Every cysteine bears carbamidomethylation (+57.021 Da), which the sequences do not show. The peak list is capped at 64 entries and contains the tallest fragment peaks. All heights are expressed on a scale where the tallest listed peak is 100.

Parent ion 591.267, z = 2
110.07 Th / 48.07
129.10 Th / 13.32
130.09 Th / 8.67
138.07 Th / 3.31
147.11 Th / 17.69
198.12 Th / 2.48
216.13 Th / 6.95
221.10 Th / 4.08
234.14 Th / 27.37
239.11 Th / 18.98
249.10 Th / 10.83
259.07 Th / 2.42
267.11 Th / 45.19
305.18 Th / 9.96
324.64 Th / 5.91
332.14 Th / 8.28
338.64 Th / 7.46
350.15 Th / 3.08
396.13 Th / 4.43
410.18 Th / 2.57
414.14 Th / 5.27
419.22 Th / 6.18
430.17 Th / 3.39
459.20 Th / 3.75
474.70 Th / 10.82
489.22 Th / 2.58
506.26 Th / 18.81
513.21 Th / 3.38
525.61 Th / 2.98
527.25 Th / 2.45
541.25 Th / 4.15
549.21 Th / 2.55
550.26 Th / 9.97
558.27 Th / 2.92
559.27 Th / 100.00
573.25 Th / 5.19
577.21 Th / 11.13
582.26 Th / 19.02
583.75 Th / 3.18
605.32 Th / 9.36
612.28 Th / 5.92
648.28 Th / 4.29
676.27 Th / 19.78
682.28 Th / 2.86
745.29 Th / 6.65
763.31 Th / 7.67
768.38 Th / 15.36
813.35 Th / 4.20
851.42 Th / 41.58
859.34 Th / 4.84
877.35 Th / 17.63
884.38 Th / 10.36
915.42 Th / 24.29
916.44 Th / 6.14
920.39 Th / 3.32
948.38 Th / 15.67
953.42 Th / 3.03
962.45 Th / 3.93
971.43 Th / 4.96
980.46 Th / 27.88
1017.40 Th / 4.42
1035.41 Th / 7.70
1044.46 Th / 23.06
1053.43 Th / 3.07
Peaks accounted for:
mz,ion
110.07,immonium H
129.10,y1-H2O
130.09,y1-NH3
147.11,y1
216.13,y2-H2O
234.14,y2
239.11,a2
249.10,b2-H2O
267.11,b2
305.18,y3
338.64,b5^2+
396.13,b3-H2O
410.18,int(M(ox)YV)
414.14,b3
419.22,y4
430.17,b7-H2O^2+
474.70,b8^2+
489.22,y5-NH3
506.26,y5
513.21,b4-CH4SO
549.21,a4
559.27,prec-CH4SO^2+
577.21,b4
582.26,prec-H2O^2+
605.32,y6
612.28,b5-CH4SO
648.28,a5
676.27,b5
745.29,b6-H2O
763.31,b6
768.38,y7
813.35,b7-CH4SO
851.42,y8-CH4SO
859.34,b7-H2O
877.35,b7
884.38,b8-CH4SO
915.42,y8
920.39,a8
948.38,b8
971.43,b9-CH4SO
980.46,y9-CH4SO
1017.40,b9-H2O
1035.41,b9
1044.46,y9
Suggested sequence: HEM(ox)YVSNASK
Conf.: 0.99
Other candidates: none found
Modified residues: oxidation on M3
Monoisotopic mass: 1180.5183 Da
Intensity explained: 89%
Backbone bonds with an ion: 9 of 9
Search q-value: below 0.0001
Source protein: Uncharacterized protein (TGME49_217680, S8EUV4)

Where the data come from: The origin of the sample is Toxoplasma gondii ME49. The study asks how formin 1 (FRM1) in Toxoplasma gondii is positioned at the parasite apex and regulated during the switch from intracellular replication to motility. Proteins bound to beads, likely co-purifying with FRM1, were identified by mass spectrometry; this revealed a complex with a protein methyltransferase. The sample: strain: ME49; extract: in-gel tryptic digest. The digesting enzyme was trypsin. The peptides were measured on Orbitrap Eclipse.